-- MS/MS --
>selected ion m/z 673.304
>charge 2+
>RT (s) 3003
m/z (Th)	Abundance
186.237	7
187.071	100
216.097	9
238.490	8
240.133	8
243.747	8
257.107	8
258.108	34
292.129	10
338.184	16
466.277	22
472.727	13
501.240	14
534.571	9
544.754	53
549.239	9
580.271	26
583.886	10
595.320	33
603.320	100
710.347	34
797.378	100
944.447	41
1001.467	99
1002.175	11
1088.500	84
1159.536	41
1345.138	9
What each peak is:
  187.071 b2
  216.097 int ASG
  258.108 b3
  292.129 int SGF
  338.184 y2
  466.277 y3
  472.727 y7^2
  501.240 y8^2
  544.754 y9^2
  580.271 y10^2
  595.320 y4
  710.347 y5
  797.378 y6
  944.447 y7
  1001.467 y8
  1088.500 y9
  1159.536 y10
Best candidate: GEASGFSDEKYR
Confidence: 99%
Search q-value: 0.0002
Protein match: Alanine dehydrogenase (ald, Q8KEI3)
Location: 53-64
Taxon: Chlorobaculum tepidum
Order not fixed by the main ion series: G1-E2, Y11-R12

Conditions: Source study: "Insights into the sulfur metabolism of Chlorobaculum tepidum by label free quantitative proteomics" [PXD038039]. Sample from Chlorobaculum tepidum TLS. Conditions of this sample: material: whole cell lysate; time: 40 hours post incubation. Protease used: trypsin. MS2 fragmentation method: HCD.